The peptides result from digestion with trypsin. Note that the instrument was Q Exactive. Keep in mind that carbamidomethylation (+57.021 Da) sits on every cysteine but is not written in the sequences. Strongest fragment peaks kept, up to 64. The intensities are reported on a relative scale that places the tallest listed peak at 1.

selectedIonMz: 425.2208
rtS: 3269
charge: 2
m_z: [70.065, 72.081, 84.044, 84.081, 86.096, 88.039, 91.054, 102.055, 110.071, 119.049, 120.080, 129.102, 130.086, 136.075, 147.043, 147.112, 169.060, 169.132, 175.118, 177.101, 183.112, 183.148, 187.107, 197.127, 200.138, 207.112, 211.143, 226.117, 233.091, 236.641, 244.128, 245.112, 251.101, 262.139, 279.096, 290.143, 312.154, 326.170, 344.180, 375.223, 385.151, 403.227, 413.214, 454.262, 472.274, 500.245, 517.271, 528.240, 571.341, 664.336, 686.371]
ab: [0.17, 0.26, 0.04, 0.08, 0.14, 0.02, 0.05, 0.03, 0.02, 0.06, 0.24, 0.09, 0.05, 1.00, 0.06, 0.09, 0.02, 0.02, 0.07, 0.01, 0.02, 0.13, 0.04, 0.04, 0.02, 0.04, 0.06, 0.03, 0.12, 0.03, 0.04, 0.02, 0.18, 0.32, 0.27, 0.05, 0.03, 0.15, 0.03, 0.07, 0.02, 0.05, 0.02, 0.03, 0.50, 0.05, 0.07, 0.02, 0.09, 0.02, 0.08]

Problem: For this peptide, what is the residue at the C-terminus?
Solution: Lysine, i.e. K.

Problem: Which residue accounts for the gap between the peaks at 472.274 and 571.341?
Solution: They sit 99.067 apart, and that matches valine (V) (residue mass 99.068).

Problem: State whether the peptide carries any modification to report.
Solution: Negative.

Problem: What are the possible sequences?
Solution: YDVPIDK
Posterior probability: 0.99
Lower-ranked matches: none close

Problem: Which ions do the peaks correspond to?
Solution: Imm-P (70.065), Imm-V (72.081), Imm-K-NH3 (84.081), Imm-L/I (86.096), Imm-D (88.039), y1-H2O+ (129.102), y1-NH3+ (130.086), Imm-Y (136.075), y1+ (147.112), internal VP-CO (169.132), internal PI-CO (183.148), internal VP (197.127), internal PI (211.143), y4++ (236.641), y2-H2O+ (244.128), y2-NH3+ (245.112), a2+ (251.101), y2+ (262.139), b2+ (279.096), internal DVP (312.154), internal PID (326.170), y3+ (375.223), y4-H2O+ (454.262), y4+ (472.274), y5+ (571.341), y6+ (686.371)

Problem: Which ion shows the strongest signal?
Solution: Ion Imm-Y is the peak at m/z 136.075: the immonium ion of tyrosine.

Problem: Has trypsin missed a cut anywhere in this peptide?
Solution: Missed sites: 0.

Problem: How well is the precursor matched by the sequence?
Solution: Expected m/z 425.2213; deviation -1.1 ppm.